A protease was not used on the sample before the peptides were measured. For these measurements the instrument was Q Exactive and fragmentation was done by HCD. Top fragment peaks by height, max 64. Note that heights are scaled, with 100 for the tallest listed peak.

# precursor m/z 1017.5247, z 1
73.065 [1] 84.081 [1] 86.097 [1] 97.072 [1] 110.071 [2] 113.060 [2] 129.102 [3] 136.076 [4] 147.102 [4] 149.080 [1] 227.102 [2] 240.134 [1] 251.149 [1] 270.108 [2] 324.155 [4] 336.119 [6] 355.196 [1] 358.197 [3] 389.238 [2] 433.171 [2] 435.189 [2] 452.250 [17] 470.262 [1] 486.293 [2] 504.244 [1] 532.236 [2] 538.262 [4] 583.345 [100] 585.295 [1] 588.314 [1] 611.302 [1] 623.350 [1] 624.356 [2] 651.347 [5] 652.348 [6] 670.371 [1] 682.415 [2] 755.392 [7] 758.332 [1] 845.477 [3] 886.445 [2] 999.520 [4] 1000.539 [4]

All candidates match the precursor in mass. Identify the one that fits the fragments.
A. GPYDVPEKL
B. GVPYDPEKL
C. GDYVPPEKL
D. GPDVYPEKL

C
Matched fragment ions of the b and y series: 6 for A, 5 for B, 9 for C and 6 for D.

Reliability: high
Peaks accounted for: 84.081: Imm-K-NH3 | 86.097: Imm-L/I | 136.076: Imm-Y | 227.102: PE internal | 324.155: PPE internal | 336.119: b3 | 355.196: PEK internal | 389.238: y3 | 435.189: b4 | 452.250: PPEK internal | 486.293: y4 | 504.244: a5 | 532.236: b5 | 583.345: y5 | 682.415: y6 | 758.332: b7 | 845.477: y7 | 999.520: prec-H2O